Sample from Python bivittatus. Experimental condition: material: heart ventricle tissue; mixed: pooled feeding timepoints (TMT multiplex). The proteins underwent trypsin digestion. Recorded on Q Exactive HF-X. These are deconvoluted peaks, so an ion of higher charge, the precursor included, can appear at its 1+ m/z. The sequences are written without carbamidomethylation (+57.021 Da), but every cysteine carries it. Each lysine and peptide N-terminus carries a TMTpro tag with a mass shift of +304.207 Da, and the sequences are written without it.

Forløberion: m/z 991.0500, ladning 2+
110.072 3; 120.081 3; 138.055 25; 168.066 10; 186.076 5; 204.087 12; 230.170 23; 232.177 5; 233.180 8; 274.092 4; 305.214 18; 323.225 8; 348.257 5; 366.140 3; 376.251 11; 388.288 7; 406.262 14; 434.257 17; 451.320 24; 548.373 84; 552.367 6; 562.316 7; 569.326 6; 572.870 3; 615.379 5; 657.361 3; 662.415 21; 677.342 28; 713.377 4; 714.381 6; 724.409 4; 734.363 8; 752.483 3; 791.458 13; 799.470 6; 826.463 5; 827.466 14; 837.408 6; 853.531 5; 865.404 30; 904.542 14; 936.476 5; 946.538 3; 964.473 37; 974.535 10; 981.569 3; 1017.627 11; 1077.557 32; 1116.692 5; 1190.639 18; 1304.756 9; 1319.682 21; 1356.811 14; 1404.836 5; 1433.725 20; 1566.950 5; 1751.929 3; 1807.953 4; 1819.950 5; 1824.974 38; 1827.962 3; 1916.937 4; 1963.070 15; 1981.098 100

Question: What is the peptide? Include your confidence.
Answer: {"EQDGMVLLENPK": "secure"}

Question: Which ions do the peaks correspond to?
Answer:
  451.320 y1
  548.373 y2
  662.415 y3
  791.458 y4
  904.542 y5
  1017.627 y6
  1116.692 y7
  1304.756 y9
  434.257 b1
  562.316 b2
  677.342 b3
  734.363 b4
  865.404 b5
  964.473 b6
  1077.557 b7
  1190.639 b8
  1319.682 b9
  1433.725 b10
  406.262 a1
  837.408 a5
  936.476 a6
  1981.098 precursor
  305.214 cleaved tag